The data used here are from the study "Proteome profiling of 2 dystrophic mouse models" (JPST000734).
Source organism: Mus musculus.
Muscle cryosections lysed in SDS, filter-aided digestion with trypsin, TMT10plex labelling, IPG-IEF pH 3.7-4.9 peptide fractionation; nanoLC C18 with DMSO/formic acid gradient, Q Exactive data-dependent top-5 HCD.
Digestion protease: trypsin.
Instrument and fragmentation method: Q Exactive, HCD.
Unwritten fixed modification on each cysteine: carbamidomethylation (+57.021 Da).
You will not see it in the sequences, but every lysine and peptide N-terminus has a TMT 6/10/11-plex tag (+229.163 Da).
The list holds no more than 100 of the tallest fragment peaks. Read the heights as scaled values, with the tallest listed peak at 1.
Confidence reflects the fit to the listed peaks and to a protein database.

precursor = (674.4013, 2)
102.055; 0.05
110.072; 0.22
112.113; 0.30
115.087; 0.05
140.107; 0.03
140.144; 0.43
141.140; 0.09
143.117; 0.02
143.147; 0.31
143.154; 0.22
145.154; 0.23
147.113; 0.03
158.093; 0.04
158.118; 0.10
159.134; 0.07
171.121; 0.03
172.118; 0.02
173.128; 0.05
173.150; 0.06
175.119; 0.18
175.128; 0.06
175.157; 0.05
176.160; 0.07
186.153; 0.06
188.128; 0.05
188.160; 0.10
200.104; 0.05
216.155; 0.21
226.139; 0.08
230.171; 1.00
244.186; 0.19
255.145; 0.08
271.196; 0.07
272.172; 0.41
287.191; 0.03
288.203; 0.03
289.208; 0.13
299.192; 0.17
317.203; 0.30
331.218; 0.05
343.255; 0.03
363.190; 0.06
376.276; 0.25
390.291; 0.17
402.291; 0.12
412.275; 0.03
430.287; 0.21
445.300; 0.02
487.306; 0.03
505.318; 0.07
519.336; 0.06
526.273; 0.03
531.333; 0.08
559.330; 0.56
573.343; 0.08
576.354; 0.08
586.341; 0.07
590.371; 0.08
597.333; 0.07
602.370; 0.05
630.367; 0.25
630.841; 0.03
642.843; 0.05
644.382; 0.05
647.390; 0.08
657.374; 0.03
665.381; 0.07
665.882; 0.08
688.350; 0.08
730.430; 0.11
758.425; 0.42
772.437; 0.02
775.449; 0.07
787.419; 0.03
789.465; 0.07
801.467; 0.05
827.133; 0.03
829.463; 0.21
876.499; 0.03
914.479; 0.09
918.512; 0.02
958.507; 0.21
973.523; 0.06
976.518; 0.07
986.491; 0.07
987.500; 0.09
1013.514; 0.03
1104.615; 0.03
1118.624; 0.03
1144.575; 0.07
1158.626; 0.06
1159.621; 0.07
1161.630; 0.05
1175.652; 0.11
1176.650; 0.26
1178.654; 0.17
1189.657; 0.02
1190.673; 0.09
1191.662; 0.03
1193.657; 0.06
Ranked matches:
1. SLEAQAE[Methyl]K: 0.90
Modifications: methylation on E7; Chemical formula: C53[13C]8H104N12[15N]2O19; Explained intensity: 37%; Precursor neutral mass: 1346.788 Da
Assignments:
y1	376.276
y2	519.336
y3	590.371
y5	789.465
y6	918.512
b1	317.203
b2	430.287
b3	559.330
b4	630.367
b5	758.425
b6	829.463
y3-NH3	573.343
y5-NH3	772.437
b2-H2O	412.275
a1	289.208
a2	402.291
a3	531.333
a4	602.370
a5	730.430
a6	801.467
p-NH3(2+)	665.882
Imm-E	102.055
intact tag	230.171